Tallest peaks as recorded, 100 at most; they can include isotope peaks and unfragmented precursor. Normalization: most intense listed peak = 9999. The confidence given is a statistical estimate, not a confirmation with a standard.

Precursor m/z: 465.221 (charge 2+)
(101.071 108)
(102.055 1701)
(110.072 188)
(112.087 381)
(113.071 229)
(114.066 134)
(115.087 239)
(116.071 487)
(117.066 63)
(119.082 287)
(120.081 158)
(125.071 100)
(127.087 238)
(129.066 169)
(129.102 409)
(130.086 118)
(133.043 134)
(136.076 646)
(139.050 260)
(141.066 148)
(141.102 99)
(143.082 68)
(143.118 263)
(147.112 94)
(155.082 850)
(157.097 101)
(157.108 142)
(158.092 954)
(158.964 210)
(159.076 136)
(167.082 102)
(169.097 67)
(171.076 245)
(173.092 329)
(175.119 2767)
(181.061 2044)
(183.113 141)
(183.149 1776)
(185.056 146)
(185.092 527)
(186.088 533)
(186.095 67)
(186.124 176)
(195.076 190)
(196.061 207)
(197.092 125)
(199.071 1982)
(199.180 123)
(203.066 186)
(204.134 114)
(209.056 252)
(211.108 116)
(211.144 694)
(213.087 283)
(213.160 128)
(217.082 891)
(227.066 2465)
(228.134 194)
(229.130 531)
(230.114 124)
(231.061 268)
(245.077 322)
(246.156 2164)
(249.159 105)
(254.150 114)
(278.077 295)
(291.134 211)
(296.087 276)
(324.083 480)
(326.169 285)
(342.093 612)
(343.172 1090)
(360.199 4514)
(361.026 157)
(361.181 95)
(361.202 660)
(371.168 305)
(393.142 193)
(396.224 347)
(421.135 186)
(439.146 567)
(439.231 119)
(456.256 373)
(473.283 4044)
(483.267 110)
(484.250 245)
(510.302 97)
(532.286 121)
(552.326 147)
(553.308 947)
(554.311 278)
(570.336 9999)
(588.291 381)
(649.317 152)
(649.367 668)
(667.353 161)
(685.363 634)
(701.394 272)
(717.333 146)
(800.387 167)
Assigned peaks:
102.055 a1
112.087 immonium R-17
157.108 y1-18
158.092 y1-17
175.119 y1
183.149 int PL-28
185.092 int DP-28
186.088 int NA
186.095 int DP-28 13C
203.066 int DD-28
211.144 int PL
213.087 int DP
217.082 a2
227.066 b2-18
228.134 int LN
229.130 y2-17
231.061 int DD
245.077 b2
246.156 y2
326.169 int DPL
342.093 b3-18
343.172 y3-17
360.199 y3
361.202 y3 13C
396.224 int PLNA
439.146 b4-18
456.256 y4-17
473.283 y4
553.308 y5-17
554.311 y5-17 13C
570.336 y5
667.353 y6-18
685.363 y6
800.387 y7
Proposed peptide: EDDPLNAR
Probability: 99%
Modified residues: none
Elemental formula: C37H60N12O16
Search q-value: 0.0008
Protein: Collagen alpha-2(VI) chain (COL6A2, A0A9L0T114)
Location: 864-871
Order taken from the database: none

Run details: Taxonomy: Equus caballus. Protease: trypsin. Tandem mass spectra were obtained on Q Exactive.